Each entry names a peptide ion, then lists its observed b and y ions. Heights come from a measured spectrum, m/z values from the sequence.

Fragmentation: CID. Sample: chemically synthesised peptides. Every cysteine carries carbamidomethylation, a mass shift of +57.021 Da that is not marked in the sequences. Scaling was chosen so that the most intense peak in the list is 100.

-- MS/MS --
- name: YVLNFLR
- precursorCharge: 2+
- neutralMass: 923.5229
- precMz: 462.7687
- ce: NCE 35
ProductMz & INTENSITY & label \\
175.119 & 2.0 & y_1 \\
263.139 & 34.0 & b_2 \\
288.203 & 3.0 & y_2 \\
331.703 & 3.0 & y_5²⁺ \\
376.223 & 4.0 & b_3 \\
435.271 & 5.0 & y_3 \\
490.266 & 1.0 & b_4 \\
549.314 & 15.0 & y_4 \\
637.334 & 1.0 & b_5 \\
662.398 & 100.0 & y_5 \\
750.419 & 1.0 & b_6 \\
761.467 & 3.0 & y_6 \\

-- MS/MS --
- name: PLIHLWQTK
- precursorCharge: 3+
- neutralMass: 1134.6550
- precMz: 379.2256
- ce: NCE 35
ProductMz & INTENSITY & label \\
147.113 & 4.0 & y_1 \\
211.144 & 12.0 & b_2 \\
231.147 & 21.0 & b_4²⁺ \\
248.160 & 6.0 & y_2 \\
281.653 & 4.0 & y_4²⁺ \\
287.689 & 12.0 & b_5²⁺ \\
324.228 & 6.0 & b_3 \\
338.195 & 83.0 & y_5²⁺ \\
406.724 & 32.0 & y_6²⁺ \\
444.758 & 10.0 & b_7²⁺ \\
461.287 & 54.0 & b_4 \\
463.266 & 100.0 & y_7²⁺ \\
495.282 & 10.0 & b_8²⁺ \\
519.808 & 55.0 & y_8²⁺ \\
562.298 & 59.0 & y_4 \\
574.371 & 6.0 & b_5 \\
675.382 & 23.0 & y_5 \\
760.450 & 2.0 & b_6 \\
812.441 & 3.0 & y_6 \\
888.509 & 1.0 & b_7 \\

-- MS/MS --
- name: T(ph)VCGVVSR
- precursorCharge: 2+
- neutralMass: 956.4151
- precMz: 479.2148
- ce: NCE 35
ProductMz & INTENSITY & label \\
175.119 & 9.0 & y_1 \\
230.648 & 1.0 & y_4²⁺ \\
262.151 & 33.0 & y_2 \\
281.090 & 35.0 & b_2 \\
339.174 & 25.0 & y_6²⁺ \\
361.219 & 91.0 & y_3 \\
388.708 & 3.0 & y_7²⁺ \\
441.120 & 35.0 & b_3 \\
460.288 & 18.0 & y_4 \\
498.142 & 2.0 & b_4 \\
517.309 & 52.0 & y_5 \\
597.210 & 65.0 & b_5 \\
677.340 & 100.0 & y_6 \\
696.279 & 17.0 & b_6 \\
776.408 & 6.0 & y_7 \\
783.311 & 5.0 & b_7 \\

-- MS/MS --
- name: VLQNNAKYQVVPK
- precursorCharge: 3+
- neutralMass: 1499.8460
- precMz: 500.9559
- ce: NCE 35
ProductMz & INTENSITY & label \\
147.113 & 2.0 & y_1 \\
213.160 & 19.0 & b_2 \\
244.166 & 24.0 & y_2 \\
285.684 & 2.0 & y_5²⁺ \\
341.218 & 6.0 & b_3 \\
343.234 & 13.0 & y_3 \\
367.216 & 10.0 & y_6²⁺ \\
384.722 & 5.0 & b_7²⁺ \\
442.302 & 16.0 & y_4 \\
455.261 & 6.0 & b_4 \\
466.253 & 4.0 & b_8²⁺ \\
466.782 & 4.0 & y_8²⁺ \\
523.803 & 6.0 & y_9²⁺ \\
530.283 & 4.0 & b_9²⁺ \\
569.304 & 2.0 & b_5 \\
570.361 & 14.0 & y_5 \\
579.817 & 10.0 & b_10²⁺ \\
580.825 & 13.0 & y_10²⁺ \\
629.351 & 10.0 & b_11²⁺ \\
640.341 & 4.0 & b_6 \\
644.854 & 100.0 & y_11²⁺ \\
677.878 & 2.0 & b_12²⁺ \\
701.396 & 19.0 & y_12²⁺ \\
733.424 & 25.0 & y_6 \\
768.436 & 7.0 & b_7 \\
931.500 & 2.0 & b_8 \\
1158.627 & 1.0 & b_10 \\

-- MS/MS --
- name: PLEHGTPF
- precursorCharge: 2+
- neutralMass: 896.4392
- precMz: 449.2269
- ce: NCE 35
ProductMz & INTENSITY & label \\
166.086 & 6.0 & y_1 \\
211.144 & 3.0 & b_2 \\
263.139 & 100.0 & y_2 \\
267.637 & 1.0 & b_5²⁺ \\
318.161 & 2.0 & b_6²⁺ \\
340.187 & 4.0 & b_3 \\
344.158 & 4.0 & y_6²⁺ \\
364.187 & 3.0 & y_3 \\
366.687 & 12.0 & b_7²⁺ \\
421.208 & 3.0 & y_4 \\
477.246 & 8.0 & b_4 \\
534.267 & 3.0 & b_5 \\
558.267 & 4.0 & y_5 \\
635.315 & 78.0 & b_6 \\
687.310 & 3.0 & y_6 \\
732.367 & 4.0 & b_7 \\
800.394 & 2.0 & y_7 \\

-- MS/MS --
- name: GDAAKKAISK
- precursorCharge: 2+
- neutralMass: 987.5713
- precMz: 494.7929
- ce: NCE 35
ProductMz & INTENSITY & label \\
147.113 & 2.0 & y_1 \\
173.056 & 1.0 & b_2 \\
234.145 & 10.0 & y_2 \\
244.093 & 9.0 & b_3 \\
315.130 & 6.0 & b_4 \\
337.732 & 3.0 & y_6²⁺ \\
347.229 & 4.0 & y_3 \\
373.250 & 10.0 & y_7²⁺ \\
408.769 & 100.0 & y_8²⁺ \\
418.266 & 10.0 & y_4 \\
421.740 & 2.0 & b_9²⁺ \\
443.225 & 2.0 & b_5 \\
466.282 & 4.0 & y_9²⁺ \\
546.361 & 19.0 & y_5 \\
571.320 & 4.0 & b_6 \\
642.357 & 5.0 & b_7 \\
674.456 & 14.0 & y_6 \\
745.493 & 9.0 & y_7 \\
755.441 & 17.0 & b_8 \\
816.530 & 2.0 & y_8 \\
842.473 & 9.0 & b_9 \\

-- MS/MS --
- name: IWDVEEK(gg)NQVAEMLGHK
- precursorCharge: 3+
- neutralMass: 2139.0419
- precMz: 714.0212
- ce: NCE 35
ProductMz & INTENSITY & label \\
227.642 & 3.0 & y_4²⁺ \\
284.172 & 2.0 & y_2 \\
300.171 & 20.0 & b_2 \\
341.193 & 5.0 & y_3 \\
357.684 & 4.0 & y_6²⁺ \\
393.202 & 3.0 & y_7²⁺ \\
415.198 & 20.0 & b_3 \\
442.737 & 3.0 & y_8²⁺ \\
454.277 & 5.0 & y_4 \\
506.766 & 3.0 & y_9²⁺ \\
507.748 & 2.0 & b_7²⁺ \\
514.266 & 6.0 & b_4 \\
563.787 & 6.0 & y_10²⁺ \\
564.770 & 3.0 & b_8²⁺ \\
585.318 & 9.0 & y_5 \\
628.799 & 9.0 & b_9²⁺ \\
643.309 & 8.0 & b_5 \\
678.333 & 9.0 & b_10²⁺ \\
684.856 & 19.0 & y_11²⁺ \\
749.378 & 12.0 & y_12²⁺ \\
772.351 & 6.0 & b_6 \\
778.373 & 3.0 & b_12²⁺ \\
785.397 & 39.0 & y_7 \\
813.899 & 43.0 & y_13²⁺ \\
843.893 & 4.0 & b_13²⁺ \\
863.433 & 19.0 & y_14²⁺ \\
884.466 & 14.0 & y_8 \\
900.435 & 4.0 & b_14²⁺ \\
920.947 & 100.0 & y_15²⁺ \\
928.946 & 2.0 & b_15²⁺ \\
997.475 & 8.0 & b_16²⁺ \\
1012.524 & 3.0 & y_9 \\
1013.986 & 16.0 & y_16²⁺ \\
1014.489 & 30.0 & b_7 \\
1126.567 & 4.0 & y_10 \\
1128.532 & 3.0 & b_8 \\
1256.591 & 2.0 & b_9 \\

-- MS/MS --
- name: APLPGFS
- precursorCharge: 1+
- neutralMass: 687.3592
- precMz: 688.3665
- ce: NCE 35
ProductMz & INTENSITY & label \\
253.118 & 5.0 & y_2 \\
282.181 & 1.0 & b_3 \\
310.140 & 1.0 & y_3 \\
407.193 & 100.0 & y_4 \\
436.255 & 2.0 & b_5 \\
520.277 & 17.0 & y_5 \\
583.324 & 27.0 & b_6 \\
617.329 & 2.0 & y_6 \\

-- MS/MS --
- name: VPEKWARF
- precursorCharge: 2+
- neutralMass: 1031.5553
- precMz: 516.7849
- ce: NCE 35
ProductMz & INTENSITY & label \\
166.086 & 2.0 & y_1 \\
197.128 & 4.0 & b_2 \\
322.187 & 4.0 & y_2 \\
326.171 & 3.0 & b_3 \\
354.203 & 2.0 & y_5²⁺ \\
356.195 & 1.0 & b_6²⁺ \\
393.224 & 8.0 & y_3 \\
418.724 & 3.0 & y_6²⁺ \\
434.245 & 17.0 & b_7²⁺ \\
454.266 & 5.0 & b_4 \\
467.251 & 100.0 & y_7²⁺ \\
579.304 & 18.0 & y_4 \\
640.345 & 1.0 & b_5 \\
707.399 & 10.0 & y_5 \\
836.441 & 9.0 & y_6 \\
867.484 & 2.0 & b_7 \\
933.494 & 2.0 & y_7 \\

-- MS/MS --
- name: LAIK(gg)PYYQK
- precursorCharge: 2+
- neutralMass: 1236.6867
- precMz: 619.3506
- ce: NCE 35
ProductMz & INTENSITY & label \\
185.128 & 2.0 & b_2 \\
275.171 & 2.0 & y_2 \\
298.213 & 4.0 & b_3 \\
438.235 & 5.0 & y_3 \\
470.748 & 13.0 & y_6²⁺ \\
527.290 & 99.0 & y_7²⁺ \\
540.350 & 59.0 & b_4 \\
546.298 & 2.0 & b_8²⁺ \\
562.809 & 33.0 & y_8²⁺ \\
601.298 & 30.0 & y_4 \\
637.403 & 2.0 & b_5 \\
698.351 & 100.0 & y_5 \\
800.466 & 3.0 & b_6 \\
940.489 & 26.0 & y_6 \\
963.530 & 3.0 & b_7 \\
1053.573 & 8.0 & y_7 \\
1091.588 & 7.0 & b_8 \\